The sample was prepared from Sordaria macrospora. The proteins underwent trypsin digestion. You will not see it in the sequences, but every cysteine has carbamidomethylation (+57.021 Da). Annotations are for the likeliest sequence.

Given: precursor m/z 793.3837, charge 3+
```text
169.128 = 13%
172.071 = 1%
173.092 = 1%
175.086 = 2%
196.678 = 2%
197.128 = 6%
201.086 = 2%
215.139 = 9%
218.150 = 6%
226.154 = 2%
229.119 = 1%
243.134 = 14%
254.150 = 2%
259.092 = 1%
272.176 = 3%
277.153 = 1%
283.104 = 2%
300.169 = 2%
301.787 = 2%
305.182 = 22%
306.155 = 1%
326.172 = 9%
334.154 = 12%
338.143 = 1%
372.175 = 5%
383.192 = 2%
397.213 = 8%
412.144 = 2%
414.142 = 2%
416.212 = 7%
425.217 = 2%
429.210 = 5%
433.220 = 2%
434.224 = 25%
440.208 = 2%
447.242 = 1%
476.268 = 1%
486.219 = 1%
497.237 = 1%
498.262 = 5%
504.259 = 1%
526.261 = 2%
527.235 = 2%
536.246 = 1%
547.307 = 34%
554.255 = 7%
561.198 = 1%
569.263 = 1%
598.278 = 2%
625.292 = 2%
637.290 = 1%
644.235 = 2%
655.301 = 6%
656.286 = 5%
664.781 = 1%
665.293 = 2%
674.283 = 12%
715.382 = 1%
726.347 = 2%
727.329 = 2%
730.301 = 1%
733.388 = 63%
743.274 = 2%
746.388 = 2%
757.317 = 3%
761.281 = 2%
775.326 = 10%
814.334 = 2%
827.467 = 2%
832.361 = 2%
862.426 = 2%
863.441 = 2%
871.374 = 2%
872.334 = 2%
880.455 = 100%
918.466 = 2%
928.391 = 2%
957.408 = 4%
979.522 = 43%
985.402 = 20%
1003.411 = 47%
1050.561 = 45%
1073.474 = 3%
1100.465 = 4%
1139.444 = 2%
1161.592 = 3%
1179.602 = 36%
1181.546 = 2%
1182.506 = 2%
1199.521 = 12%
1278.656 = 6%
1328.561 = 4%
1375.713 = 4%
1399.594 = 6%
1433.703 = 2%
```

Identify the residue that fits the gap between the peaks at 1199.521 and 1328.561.
Between the peaks lies a gap of 129.040, matching glutamate (E), for which the residue mass is 129.043.

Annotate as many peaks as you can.
| m/z | ion |
|---|---|
| 172.071 | int GGG |
| 173.092 | int EA-CO |
| 197.128 | int PV |
| 201.086 | int EA |
| 215.139 | a2 |
| 218.150 | y2 |
| 229.119 | int VE |
| 243.134 | b2 |
| 254.150 | int GPV |
| 259.092 | int EE |
| 272.176 | int WI-CO |
| 300.169 | int WI |
| 305.182 | y3 |
| 326.172 | int PVE |
| 334.154 | int FW |
| 372.175 | b3 |
| 383.192 | int GPVE |
| 416.212 | y4-H2O |
| 429.210 | int WIE |
| 433.220 | int VFW |
| 434.224 | y4 |
| 447.242 | int FWI |
| 486.219 | b5 |
| 504.259 | int AVFW |
| 547.307 | y5 |
| 674.283 | b7 |
| 715.382 | y6-H2O |
| 733.388 | y6 |
| 757.317 | b8-H2O |
| 775.326 | b8 |
| 814.334 | b9-H2O |
| 880.455 | y7 |
| 928.391 | b11-H2O |
| 979.522 | y8 |
| 985.402 | b12-H2O |
| 1003.411 | b12 |
| 1050.561 | y9 |
| 1100.465 | b13 |
| 1161.592 | y10-H2O |
| 1179.602 | y10 |
| 1199.521 | b14 |
| 1278.656 | y11 |
| 1328.561 | b15 |
| 1375.713 | y12 |

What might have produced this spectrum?
IEEGGGMTGGGGPVEAVFWIESAK (0.99)

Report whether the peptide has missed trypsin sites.
Missed cleavages: none.

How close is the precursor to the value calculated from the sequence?
From the calculated m/z, 793.3826, an error of +1.4 ppm follows.